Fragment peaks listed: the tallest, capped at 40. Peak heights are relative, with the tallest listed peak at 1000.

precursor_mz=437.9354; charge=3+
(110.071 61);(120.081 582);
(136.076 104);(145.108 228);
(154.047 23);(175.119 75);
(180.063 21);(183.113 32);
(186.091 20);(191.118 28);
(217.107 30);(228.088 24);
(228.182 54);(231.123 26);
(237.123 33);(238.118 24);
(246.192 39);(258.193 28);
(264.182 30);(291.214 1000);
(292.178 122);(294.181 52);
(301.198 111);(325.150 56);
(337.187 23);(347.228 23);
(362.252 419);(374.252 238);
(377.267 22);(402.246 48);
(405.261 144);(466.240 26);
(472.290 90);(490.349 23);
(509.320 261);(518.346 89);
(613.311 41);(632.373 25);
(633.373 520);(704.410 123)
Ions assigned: 291.214 y1 | 362.252 y2 | 509.320 y3 | 292.178 b1 | 405.261 b2 | 518.346 b3 | 633.373 b4 | 704.410 b5 | 264.182 a1 | 377.267 a2 | 490.349 a3 | 120.081 imm F | 145.108 tag ion
Assignment: [iTRAQ4plex]-FLLDAVFAK[iTRAQ4plex], 0.99
Chemical formula: C59[13C]6H102N12[15N]2O14
Precursor error: +0.1 ppm
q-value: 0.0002
From protein: Ubiquitin carboxyl-terminal hydrolase 47 (Usp47, Q8BY87)
Measured neutral mass: 1310.784 Da
Order not shown by the fragments: none

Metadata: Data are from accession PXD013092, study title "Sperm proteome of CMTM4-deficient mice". Species sampled: Mus musculus. Experimental condition: material: sperm; itraq mix: Cmtm4 knockout and wild type. Peptides were generated by digestion with trypsin. Acquisition was done on Q Exactive.